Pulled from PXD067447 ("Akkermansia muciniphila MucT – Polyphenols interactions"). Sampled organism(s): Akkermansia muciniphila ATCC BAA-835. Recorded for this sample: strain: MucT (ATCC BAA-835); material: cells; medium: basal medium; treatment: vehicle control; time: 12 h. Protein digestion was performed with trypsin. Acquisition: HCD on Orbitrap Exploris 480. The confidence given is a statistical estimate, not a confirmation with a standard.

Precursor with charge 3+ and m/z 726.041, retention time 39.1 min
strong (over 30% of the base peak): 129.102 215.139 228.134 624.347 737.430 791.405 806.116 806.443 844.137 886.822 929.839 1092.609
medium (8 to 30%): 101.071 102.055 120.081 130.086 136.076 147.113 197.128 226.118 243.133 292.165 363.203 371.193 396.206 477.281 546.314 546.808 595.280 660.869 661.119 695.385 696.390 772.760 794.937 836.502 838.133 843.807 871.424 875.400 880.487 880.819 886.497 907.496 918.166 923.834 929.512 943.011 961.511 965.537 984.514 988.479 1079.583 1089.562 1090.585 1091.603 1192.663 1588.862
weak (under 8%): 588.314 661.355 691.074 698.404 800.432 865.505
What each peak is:
  595.280 y5
  791.405 y7 +PV
  396.206 y7^2+
  961.511 y9 +GL
  1089.562 y10 +Q
  875.400 b8
  988.479 b9 +I
  101.071 immonium Q
  102.055 immonium E
  120.081 immonium F
Top hit: TTKDGGWEIVQGLPVDAFSR, strong, 90%
Chemical formula: C97H150N26O31
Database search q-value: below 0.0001
Source protein: Malate dehydrogenase (mdh, B2UKY5)